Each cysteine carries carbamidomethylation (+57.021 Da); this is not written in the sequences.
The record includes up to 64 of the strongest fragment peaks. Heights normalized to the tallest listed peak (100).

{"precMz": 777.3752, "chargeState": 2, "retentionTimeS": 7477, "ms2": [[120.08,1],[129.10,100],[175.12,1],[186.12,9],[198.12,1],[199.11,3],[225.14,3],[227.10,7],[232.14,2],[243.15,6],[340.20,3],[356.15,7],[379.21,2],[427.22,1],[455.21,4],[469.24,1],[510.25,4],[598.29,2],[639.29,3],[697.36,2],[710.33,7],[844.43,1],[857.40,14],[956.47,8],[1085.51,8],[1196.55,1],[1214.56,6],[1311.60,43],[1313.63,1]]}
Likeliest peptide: GGKPEEVFAEMFGR (99%)
Calculated mass: 1552.7344 Da
Precursor error: +0.9 ppm
Backbone bonds with an ion: 11 of 13
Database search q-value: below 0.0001
Neutral mass: 1552.736 Da
Stretches of unproven order: G1-K3
Labelled peaks: 1311.60 [y11] | 857.40 [y7] | 186.12 [internal-GK] | 1085.51 [y9] | 956.47 [y8] | 356.15 [internal-PEE] | 710.33 [y6] | 227.10 [internal-PE] | 243.15 [b3] | 1214.56 [y10] | 455.21 [internal-PEEV] | 510.25 [y4] | 199.11 [internal-PE-CO] | 225.14 [b3-H2O] | 639.29 [y5] | 340.20 [b4] | 697.36 [b7] | 232.14 [y2] | 379.21 [y3] | 598.29 [b6] | 469.24 [b5] | 175.12 [y1] | 120.08 [Imm-F] | 844.43 [b8] | 1196.55 [y10-H2O]

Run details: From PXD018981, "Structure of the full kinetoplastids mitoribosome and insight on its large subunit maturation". The study covers Leishmania tarentolae and Trypanosoma cruzi cruzi. The peptides come from proteins digested with trypsin. The mass spectrometer was Q Exactive.